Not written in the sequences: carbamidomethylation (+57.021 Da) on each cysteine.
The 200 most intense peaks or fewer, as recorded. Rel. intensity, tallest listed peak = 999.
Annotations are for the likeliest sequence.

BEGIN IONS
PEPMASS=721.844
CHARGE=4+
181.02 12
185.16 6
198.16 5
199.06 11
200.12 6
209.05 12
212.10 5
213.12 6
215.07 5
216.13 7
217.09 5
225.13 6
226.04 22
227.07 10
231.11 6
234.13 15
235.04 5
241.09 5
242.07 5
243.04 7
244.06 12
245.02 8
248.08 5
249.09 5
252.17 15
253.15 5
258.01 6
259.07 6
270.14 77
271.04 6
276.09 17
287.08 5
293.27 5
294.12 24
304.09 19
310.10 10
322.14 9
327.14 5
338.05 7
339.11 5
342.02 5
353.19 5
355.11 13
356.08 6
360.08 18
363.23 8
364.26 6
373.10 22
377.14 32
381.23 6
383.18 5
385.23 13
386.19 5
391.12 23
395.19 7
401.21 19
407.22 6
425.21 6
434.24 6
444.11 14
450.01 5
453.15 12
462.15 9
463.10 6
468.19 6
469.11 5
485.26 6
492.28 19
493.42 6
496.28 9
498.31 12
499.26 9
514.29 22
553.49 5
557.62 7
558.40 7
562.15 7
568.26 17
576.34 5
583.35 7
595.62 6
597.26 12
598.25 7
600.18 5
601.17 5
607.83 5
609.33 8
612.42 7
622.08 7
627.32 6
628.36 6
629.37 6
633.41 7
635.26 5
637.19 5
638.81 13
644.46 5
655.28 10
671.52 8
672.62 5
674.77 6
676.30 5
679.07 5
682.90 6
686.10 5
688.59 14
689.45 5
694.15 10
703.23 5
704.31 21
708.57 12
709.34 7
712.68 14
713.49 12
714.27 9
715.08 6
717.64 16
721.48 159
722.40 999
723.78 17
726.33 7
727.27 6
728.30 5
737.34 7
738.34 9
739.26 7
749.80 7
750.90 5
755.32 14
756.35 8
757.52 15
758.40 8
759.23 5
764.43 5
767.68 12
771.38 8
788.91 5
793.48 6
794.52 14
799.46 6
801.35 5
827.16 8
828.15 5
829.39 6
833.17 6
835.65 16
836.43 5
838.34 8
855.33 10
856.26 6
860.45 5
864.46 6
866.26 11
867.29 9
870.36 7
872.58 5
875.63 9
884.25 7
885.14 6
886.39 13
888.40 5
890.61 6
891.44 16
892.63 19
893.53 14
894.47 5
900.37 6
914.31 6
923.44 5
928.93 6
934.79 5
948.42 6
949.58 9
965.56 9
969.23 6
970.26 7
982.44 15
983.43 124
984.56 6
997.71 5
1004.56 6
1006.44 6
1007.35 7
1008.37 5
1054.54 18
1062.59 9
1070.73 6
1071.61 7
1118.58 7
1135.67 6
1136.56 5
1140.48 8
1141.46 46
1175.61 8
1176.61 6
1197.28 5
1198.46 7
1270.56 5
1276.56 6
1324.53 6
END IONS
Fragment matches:
| m/z | ion |
|---|---|
| 226.04 | b2-NH3 |
| 243.04 | b2 |
| 252.17 | y2-H2O |
| 270.14 | y2 |
| 355.11 | b3-NH3 |
| 385.23 | y3 |
| 386.19 | y3 isotope |
| 498.31 | y4 |
| 597.26 | b5-H2O |
| 627.32 | y5 |
| 638.81 | y11++ |
| 717.64 | prec-H2O++++ |
| 755.32 | y6 |
| 756.35 | y6 isotope |
| 757.52 | y19+++ |
| 767.68 | y13++ |
| 835.65 | y14++ |
| 891.44 | y7 |
| 1004.56 | y8 |
| 1118.58 | y9 |
| 1175.61 | y10 |
| 1176.61 | y10 isotope |
Peptide: QNENEEENLDK(+8)EQTGNLK(+8)QELDDK(+8)
Match probability: 99%
PTMs: a heavy SILAC label on K11, a heavy SILAC label on K18 and a heavy SILAC label on K24 | Calculated mass: 2883.3432 Da | Share of listed intensity explained: 10% | Bond coverage: 14 of 23 | Stretches of unproven order: Q1-N2, E3-E5, E6-D10, E12-Q13, D23-K24

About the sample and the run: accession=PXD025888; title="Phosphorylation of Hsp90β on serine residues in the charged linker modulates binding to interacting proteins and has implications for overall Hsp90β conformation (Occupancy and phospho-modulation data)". Taxonomy: Homo sapiens. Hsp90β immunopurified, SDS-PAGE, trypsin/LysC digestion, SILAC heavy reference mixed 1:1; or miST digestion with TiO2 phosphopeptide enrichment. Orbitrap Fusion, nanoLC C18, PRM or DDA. Measurements were performed with Orbitrap Fusion as the instrument. Low-resolution MS/MS; allow 0.5 m/z on fragment masses.